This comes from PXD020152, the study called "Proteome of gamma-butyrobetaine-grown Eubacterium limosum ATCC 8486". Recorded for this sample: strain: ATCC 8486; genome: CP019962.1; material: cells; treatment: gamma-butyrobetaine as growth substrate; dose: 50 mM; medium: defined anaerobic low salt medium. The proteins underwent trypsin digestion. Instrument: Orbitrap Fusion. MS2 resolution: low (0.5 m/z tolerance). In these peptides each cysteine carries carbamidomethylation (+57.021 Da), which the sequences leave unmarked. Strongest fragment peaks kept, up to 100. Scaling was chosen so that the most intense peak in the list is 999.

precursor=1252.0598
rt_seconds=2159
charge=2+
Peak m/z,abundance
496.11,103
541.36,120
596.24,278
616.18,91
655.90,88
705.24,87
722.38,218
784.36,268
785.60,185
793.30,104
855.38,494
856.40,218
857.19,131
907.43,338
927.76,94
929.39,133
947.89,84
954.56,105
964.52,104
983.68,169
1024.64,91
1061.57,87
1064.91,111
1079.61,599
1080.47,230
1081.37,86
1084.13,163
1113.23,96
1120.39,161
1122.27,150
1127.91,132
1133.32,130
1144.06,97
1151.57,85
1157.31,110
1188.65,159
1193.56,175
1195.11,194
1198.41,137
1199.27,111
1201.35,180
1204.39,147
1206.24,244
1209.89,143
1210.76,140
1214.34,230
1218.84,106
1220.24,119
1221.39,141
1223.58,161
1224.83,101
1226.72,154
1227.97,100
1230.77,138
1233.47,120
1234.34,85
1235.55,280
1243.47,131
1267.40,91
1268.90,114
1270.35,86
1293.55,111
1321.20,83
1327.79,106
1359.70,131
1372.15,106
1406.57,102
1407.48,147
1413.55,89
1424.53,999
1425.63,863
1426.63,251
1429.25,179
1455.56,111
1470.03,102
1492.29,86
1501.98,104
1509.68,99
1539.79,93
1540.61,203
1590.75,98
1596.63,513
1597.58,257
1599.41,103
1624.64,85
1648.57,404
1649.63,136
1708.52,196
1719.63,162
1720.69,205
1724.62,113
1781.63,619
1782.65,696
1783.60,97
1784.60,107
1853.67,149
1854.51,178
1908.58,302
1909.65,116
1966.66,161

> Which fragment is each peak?
596.24 y(6), 784.36 y(8), 855.38 y(9), 954.56 y(10), 1198.41 y(12), 1424.53 y(14), 1539.79 y(15), 1596.63 y(16), 1724.62 y(17), 1781.63 y(18), 983.68 y(20)++, 1195.11 y(23)++, 722.38 b(6), 907.43 b(8), 964.52 b(9), 1079.61 b(10), 1648.57 b(15), 1719.63 b(16), 1406.57 y(14)-H2O, 705.24 b(6)-NH3, 1061.57 b(10)-H2O, 856.40 y(9) isotope, 1080.47 b(10) isotope, 1199.27 y(12) isotope, 1425.63 y(14) isotope, 1597.58 y(16) isotope, 1649.63 b(15) isotope, 1720.69 b(16) isotope, 1782.65 y(18) isotope

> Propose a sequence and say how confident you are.
NFFELAGQGDPEDEVAGMTGGYAK
Confidence in the match: confident, 99%